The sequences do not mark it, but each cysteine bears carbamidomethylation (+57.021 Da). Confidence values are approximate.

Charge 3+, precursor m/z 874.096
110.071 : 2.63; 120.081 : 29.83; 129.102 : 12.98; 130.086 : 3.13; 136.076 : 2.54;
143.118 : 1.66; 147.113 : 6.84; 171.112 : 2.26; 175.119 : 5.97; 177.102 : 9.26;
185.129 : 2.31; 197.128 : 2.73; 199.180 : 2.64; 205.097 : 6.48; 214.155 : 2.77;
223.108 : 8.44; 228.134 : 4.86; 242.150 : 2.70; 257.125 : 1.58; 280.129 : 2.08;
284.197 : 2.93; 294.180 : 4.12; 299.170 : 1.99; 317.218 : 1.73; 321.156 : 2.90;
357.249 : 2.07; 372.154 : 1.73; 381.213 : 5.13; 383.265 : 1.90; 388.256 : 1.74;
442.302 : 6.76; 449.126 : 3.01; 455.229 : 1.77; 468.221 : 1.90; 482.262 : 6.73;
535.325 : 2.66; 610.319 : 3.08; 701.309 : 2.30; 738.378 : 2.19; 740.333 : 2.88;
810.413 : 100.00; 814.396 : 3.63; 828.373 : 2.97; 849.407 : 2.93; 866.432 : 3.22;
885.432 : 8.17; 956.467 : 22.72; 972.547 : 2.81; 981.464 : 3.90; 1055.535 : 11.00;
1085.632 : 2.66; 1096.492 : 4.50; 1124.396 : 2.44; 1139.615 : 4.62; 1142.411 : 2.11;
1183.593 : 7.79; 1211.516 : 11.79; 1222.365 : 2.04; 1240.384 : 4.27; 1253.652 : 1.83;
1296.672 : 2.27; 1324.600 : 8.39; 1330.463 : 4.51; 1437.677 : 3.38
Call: KEGQEELAAVQIIDDDQQQTSFK
Probability: 99%
Competing matches: n/a
Modified residues: none | Neutral mass: 2619.266 Da | Residues the ladder does not order: K1-E6
Fragment ions: 120.081 imm. F | 129.102 y1-H2O | 130.086 y1-NH3 | 147.113 y1 | 242.150 internal AAV | 294.180 y2 | 299.170 internal AVQ | 381.213 y3 | 482.262 y4 | 610.319 y5 | 701.309 b6 | 738.378 y6 | 814.396 b7 | 849.407 y7-NH3 | 866.432 y7 | 885.432 b8 | 956.467 b9 | 981.464 y8 | 1055.535 b10 | 1096.492 y9 | 1183.593 b11 | 1211.516 y10 | 1296.672 b12 | 1324.600 y11 | 1437.677 y12

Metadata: The study covers Spodoptera frugiperda and Trichoplusia ni. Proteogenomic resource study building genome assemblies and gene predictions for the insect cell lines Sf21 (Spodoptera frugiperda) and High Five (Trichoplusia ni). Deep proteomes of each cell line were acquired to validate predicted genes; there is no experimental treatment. Sample conditions: strain: Sf21; material: cells; extract: tryptic peptides, high pH reversed-phase prefractionated; method: MaxQuant Andromeda peak list, HCD FTMS. Enzymatic digestion was performed using trypsin. The peak lists were processed by MaxQuant, which moves fragments of known charge to their 1+ m/z.